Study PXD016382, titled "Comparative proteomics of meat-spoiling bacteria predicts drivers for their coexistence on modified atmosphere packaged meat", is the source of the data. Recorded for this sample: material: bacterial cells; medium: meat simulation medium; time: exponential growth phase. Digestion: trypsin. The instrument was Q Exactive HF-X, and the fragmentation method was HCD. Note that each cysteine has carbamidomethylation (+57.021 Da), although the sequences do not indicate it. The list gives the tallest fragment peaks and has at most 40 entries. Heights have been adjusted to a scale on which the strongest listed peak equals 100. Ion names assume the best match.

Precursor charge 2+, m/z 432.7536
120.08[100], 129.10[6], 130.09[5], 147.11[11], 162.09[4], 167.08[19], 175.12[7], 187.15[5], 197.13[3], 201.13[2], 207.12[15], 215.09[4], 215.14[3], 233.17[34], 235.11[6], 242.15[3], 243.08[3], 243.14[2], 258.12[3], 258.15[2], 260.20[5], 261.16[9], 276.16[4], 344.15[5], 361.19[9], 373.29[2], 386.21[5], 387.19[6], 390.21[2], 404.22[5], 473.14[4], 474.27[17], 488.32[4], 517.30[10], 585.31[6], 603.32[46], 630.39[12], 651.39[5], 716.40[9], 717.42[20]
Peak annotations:
120.08 imm(F)
129.10 y1-H2O
130.09 y1-NH3
147.11 y1
201.13 int(SL)
207.12 a2
235.11 b2
242.15 int(IQ)
258.15 y2-H2O
276.16 y2
386.21 y3-H2O
387.19 y3-NH3
404.22 y3
517.30 y4
630.39 y5
717.42 y6
First choice: FSLIQEK
Chance of being right: 90%
Modifications: none
Calculated mass: 863.4753 Da
Intensity explained: 50%
Backbone bonds with an ion: 6 of 6
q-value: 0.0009
Precursor neutral mass: 863.493 Da
Apparently also in the isolation window: FLEIGER [z=2] - y1 175.12, b2 261.16, y3 361.19, b3 390.21, y4 474.27, y5 603.32, y6 716.40